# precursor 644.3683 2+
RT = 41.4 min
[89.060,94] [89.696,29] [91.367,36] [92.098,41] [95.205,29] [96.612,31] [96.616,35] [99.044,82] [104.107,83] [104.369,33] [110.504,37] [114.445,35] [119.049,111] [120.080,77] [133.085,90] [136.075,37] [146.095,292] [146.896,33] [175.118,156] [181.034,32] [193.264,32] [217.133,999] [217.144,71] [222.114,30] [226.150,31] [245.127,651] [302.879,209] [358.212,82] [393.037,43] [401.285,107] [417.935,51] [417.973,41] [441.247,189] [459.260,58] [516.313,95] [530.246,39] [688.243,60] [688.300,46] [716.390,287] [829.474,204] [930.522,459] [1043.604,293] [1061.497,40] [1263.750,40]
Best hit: [Delta:H(2)C(2)]-AFLTLAEDILR
How sure: 0.85
Runners-up: nothing close
Mods: an acetaldehyde adduct on the N-terminus | Theoretical neutral mass: 1286.7234 Da | Explained intensity: 66% | Bonds covered: 7 of 10 | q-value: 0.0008 | From protein: Ras-related protein Rab-10 (Rab10, P61027) | Position in protein: 162-172 | Protein's organism: Mus musculus | Order not shown by the fragments: A1-F2, A6-E7
Explained peaks: 217.133 -> a2, 245.127 -> b2, 930.522 -> y8, 1043.604 -> y9, 716.390 -> y6, 829.474 -> y7, 441.247 -> b4-H2O, 175.118 -> y1, 401.285 -> y3, 516.313 -> y4, 358.212 -> b3, 120.080 -> imm. F, 459.260 -> b4

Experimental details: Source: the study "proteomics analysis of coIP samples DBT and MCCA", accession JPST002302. The sample was sourced from Mus musculus. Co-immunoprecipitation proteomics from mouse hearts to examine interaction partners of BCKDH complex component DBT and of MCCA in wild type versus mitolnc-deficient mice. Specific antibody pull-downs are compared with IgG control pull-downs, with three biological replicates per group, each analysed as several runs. The enzyme used for digestion was trypsin. Measured on Q Exactive (HCD).